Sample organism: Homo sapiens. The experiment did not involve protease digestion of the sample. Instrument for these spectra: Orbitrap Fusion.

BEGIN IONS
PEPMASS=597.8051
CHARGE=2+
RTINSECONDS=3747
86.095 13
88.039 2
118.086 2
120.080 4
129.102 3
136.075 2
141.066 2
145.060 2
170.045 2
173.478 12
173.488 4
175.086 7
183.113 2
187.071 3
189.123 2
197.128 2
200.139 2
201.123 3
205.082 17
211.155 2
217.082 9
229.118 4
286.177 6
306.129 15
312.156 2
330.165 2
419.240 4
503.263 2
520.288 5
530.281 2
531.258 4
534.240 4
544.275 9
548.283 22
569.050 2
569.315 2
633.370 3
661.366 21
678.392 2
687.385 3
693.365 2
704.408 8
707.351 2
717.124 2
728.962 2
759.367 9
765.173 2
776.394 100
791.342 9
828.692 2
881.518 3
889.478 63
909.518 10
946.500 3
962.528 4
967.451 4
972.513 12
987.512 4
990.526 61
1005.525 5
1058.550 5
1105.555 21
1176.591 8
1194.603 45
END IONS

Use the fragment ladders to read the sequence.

Precursor at m/z 597.8051 and 2+, hence neutral mass 1193.596 Da.

For the y series, read from the C-terminus and start from water plus a proton (19.018):
y ion 205.082: +186.064 = perhaps W, or A + D, or E + G (order unknown)
y ion 306.129: +101.047 = T
y ion 534.240: +228.111 = perhaps D + L/I, or E + V, or M + P (order unknown)
Step from the final y ion to the whole peptide (MH+): 660.36 = an unread stretch

Beginning at a proton (1.007), read the b ions from the N-terminus:
b ion 419.240: +418.233 = an unread stretch
b ion 548.283: +129.043 = E
b ion 661.366: +113.083 = L/I
b ion 776.394: +115.028 = D
b ion 889.478: +113.084 = L/I
b ion 990.526: +101.048 = T
b ion 1105.555: +115.029 = D
Beyond the last b ion, up to the whole peptide (MH+, less water): 71.04 = A

Result: <418.233>ELDLTDA, incomplete where a mass is shown. L = Leu or Ile.

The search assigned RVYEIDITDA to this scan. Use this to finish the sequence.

418.233 Da is RVY, whose residues add up to 418.233.
Its calculated mass is 1193.593 Da, and the precursor gives 1193.596.

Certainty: secure, 99%
Ion assignments: imm(L/I) = 86.095 | imm(D) = 88.039 | imm(Y) = 136.075 | y2-H2O = 187.071 | int(ID-CO) = 201.123 | y2 = 205.082 | int(TD) = 217.082 | int(ID) = 229.118 | y3 = 306.129 | int(DIT-H2O) = 312.156 | int(DIT) = 330.165 | b3 = 419.240 | a4 = 520.288 | b4-NH3 = 531.258 | y5 = 534.240 | b9-H2O 2+ = 544.275 | b4 = 548.283 | a5 = 633.370 | b5 = 661.366 | b6-NH3 = 759.367 | b6 = 776.394 | b7 = 889.478 | a8 = 962.528 | b8-H2O = 972.513 | b8 = 990.526 | b9 = 1105.555 | precursor = 1194.603